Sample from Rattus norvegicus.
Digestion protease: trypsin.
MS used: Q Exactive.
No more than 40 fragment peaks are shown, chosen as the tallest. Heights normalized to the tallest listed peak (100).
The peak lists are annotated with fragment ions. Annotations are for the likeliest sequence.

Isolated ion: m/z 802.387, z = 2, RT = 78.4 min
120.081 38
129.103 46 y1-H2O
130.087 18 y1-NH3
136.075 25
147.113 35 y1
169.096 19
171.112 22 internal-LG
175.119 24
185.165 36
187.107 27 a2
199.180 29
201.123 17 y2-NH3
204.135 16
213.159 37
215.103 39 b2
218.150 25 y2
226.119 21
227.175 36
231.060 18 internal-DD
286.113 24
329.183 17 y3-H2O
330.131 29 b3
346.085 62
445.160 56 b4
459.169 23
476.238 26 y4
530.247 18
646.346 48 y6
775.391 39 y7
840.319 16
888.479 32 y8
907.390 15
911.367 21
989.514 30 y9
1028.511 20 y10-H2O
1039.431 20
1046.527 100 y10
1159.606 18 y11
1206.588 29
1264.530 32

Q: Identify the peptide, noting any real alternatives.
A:
1. VDDDLGTIEGLEEAK (99%)

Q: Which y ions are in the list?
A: y1, y2, y4, y6, y7, y8, y9, y10 and y11.

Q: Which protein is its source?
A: Myosin-10 (Myh10, Q9JLT0), residues 1380 to 1394.

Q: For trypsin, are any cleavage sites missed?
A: No site was missed.